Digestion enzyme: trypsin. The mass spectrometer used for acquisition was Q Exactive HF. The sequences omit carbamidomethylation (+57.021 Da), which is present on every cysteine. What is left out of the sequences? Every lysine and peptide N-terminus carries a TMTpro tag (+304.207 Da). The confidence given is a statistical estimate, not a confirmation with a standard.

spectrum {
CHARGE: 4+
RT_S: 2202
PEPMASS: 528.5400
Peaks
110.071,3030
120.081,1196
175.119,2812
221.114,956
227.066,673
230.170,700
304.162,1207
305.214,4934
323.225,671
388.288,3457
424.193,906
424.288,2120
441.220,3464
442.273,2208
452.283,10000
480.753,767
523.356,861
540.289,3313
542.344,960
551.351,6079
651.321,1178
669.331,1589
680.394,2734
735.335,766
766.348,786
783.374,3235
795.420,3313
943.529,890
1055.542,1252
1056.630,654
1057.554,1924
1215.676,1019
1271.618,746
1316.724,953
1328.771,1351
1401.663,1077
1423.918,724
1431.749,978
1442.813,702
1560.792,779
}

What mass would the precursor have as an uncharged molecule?
It is 2110.131 Da, since (m/z − 1.00728) × 4 gives that value.

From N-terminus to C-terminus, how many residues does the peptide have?
A total of 12 residues.

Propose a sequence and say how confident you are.
FVEDTKNEVHER
Posterior probability: 99%

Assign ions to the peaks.
175.119 y1
304.162 y2
441.220 y3
221.114 y3(2+)
540.289 y4
669.331 y5
783.374 y6
1215.676 y7
1316.724 y8
1431.749 y9
1560.792 y10
452.283 b1
551.351 b2
680.394 b3
795.420 b4
1328.771 b6
1442.813 b7
424.193 y3-NH3
651.321 y5-H2O
766.348 y6-NH3
424.288 a1
523.356 a2
110.071 imm(H)
120.081 imm(F)
305.214 cleaved tag

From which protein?
Carbonyl reductase [NADPH] 3 (Cbr3, B2GV72), residues 175 to 186.

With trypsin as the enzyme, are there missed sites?
Yes; the enzyme missed 1, after K6.

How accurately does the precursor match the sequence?
Using the theoretical m/z of 528.5399, one obtains an error of +0.2 ppm.